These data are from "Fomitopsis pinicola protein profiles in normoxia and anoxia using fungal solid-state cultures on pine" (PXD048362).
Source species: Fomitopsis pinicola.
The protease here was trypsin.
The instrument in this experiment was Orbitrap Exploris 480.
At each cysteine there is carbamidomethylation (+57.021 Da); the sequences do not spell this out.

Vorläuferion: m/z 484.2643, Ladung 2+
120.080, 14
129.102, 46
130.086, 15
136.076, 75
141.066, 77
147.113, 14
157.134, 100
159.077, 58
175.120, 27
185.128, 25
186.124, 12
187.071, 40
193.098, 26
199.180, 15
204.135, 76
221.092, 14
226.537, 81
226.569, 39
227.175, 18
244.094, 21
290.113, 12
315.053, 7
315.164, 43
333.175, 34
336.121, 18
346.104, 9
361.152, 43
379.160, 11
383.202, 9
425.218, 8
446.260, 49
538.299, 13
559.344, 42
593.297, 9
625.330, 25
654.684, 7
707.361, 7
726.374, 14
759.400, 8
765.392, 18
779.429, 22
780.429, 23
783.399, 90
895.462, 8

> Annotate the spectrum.
175.120 → y1
425.218 → y3
538.299 → y4
625.330 → y5
726.374 → y6
783.399 → y7
185.128 → b2
765.392 → y7-H2O
383.202 → y7-H2O(2+)
157.134 → a2
136.076 → Y immonium

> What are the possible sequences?
ALGTSLSYR
Confidence: high
Likely co-fragmented peptide: ADGYILEGK/2 at m/z 483.25, with y1 147.113, b2 187.071, y2 204.135, b3 244.094, y3 333.175, y4 446.260, y5 559.344, y7 779.429